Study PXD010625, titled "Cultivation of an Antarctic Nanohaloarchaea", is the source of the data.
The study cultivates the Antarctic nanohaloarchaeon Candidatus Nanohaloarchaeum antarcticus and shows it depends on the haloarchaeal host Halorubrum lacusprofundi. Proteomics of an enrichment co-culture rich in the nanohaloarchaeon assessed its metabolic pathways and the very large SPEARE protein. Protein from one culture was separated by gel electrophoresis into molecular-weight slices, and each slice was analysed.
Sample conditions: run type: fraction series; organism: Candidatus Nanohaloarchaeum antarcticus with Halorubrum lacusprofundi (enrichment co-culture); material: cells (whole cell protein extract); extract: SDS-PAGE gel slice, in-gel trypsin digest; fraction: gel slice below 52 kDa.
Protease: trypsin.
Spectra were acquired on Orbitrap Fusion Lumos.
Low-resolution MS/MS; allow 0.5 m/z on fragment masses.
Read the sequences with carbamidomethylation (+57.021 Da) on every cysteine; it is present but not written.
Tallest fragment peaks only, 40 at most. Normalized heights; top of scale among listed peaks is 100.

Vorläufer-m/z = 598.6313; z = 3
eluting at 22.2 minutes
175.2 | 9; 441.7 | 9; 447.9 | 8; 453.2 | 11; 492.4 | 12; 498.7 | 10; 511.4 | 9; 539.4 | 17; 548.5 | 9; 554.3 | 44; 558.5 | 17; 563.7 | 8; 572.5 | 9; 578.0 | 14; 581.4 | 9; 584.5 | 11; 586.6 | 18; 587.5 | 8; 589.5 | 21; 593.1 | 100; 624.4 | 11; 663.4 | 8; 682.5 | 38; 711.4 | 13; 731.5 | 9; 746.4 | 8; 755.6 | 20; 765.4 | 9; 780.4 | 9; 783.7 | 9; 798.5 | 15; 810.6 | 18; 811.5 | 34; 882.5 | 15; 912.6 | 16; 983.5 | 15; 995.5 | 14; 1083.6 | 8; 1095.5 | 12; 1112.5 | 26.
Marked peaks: 175.2 y1, 453.2 y3, 554.3 y4, 682.5 y5, 811.5 y6, 882.5 y7, 441.7 y7 2+, 1083.6 y9, 755.6 y13 2+, 511.4 b4, 624.4 b5, 711.4 b6, 798.5 b7, 912.6 b8, 983.5 b9, 492.4 b9 2+, 1112.5 b10, 810.6 b14 2+, 746.4 y13-H2O 2+, 780.4 b7-H2O, 1095.5 b10-NH3, 593.1 precursor-H2O 3+
Match: QRPELSSNAEKTYDR
Posterior probability: 0.95
Theoretical neutral mass: 1792.8704 Da; Measured neutral mass: 1792.872 Da; Order not shown by the fragments: Q1-R2, P3-E4, Y13-D14